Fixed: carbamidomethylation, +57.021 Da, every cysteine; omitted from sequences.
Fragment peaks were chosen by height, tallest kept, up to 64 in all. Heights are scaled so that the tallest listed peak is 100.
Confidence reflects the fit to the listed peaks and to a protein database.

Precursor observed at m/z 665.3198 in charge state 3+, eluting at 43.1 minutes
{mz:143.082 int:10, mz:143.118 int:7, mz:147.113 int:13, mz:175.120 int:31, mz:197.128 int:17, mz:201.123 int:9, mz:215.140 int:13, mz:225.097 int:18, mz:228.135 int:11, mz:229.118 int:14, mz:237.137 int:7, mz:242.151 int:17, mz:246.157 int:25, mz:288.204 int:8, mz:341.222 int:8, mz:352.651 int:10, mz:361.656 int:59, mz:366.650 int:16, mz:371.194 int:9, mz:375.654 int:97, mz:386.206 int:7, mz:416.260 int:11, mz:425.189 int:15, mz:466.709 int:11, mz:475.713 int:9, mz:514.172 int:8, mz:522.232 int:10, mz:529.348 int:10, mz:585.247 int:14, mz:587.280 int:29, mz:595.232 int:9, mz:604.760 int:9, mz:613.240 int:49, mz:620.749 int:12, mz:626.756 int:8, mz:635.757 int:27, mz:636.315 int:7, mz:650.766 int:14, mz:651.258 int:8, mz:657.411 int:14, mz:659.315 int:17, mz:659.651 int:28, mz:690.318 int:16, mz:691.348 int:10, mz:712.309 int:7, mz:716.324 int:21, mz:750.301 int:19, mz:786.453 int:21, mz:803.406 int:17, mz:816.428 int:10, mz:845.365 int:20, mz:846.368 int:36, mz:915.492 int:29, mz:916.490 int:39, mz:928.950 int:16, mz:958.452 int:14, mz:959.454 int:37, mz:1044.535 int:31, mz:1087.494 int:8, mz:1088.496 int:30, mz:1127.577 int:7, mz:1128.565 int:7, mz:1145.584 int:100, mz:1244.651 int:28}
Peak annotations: y1 +R (175.120); y2 +L (288.204); y3 +Q (416.260); y4 +L (529.348); y5 +Q (657.411); y6 +E (786.453); y7 +E (915.492); y8 +E (1044.535); y9 +T (1145.584); y10 +V (1244.651); y15^2 (928.950); b2 +HS (225.097); b4 +EC (514.172); b5 +V (613.240); b6 +H (750.301); b6^2 (375.654); b7^2 +V (425.189); b8^2 +T (475.713); b10^2 +EE (604.760); y9-H2O (1127.577); y9-NH3 (1128.565); b5-H2O (595.232); b6-H2O^2 (366.650); b8-H2O^2 (466.709); b14-NH3^2 (845.365); a5 (585.247); precursor-H2O^3 (659.315); precursor-NH3^3 (659.651); internal-VT (201.123); internal-VH (237.137)
Ranking:
  HSECVHVTEEEQLQLR: 99%
Error: +2.6 ppm | Explained intensity: 54% | Cleavages seen: 14 of 15 | Organism: Homo sapiens | Observed mass: 1992.938 Da | Stretches of unproven order: E3-C4
Apparently also in the isolation window: AAVELEEPEDAR (2+, m/z 664.82): b2 (143.082); b3 (242.151); y2 (246.157); b4 (371.194); y5 (587.280); y6 (716.324); y8 (958.452); y9 (1087.494)

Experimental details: The sample is from Homo sapiens. Experimental condition: time: 7 h; method: label-free. The peptides come from proteins digested with trypsin. How were the ions fragmented? By HCD.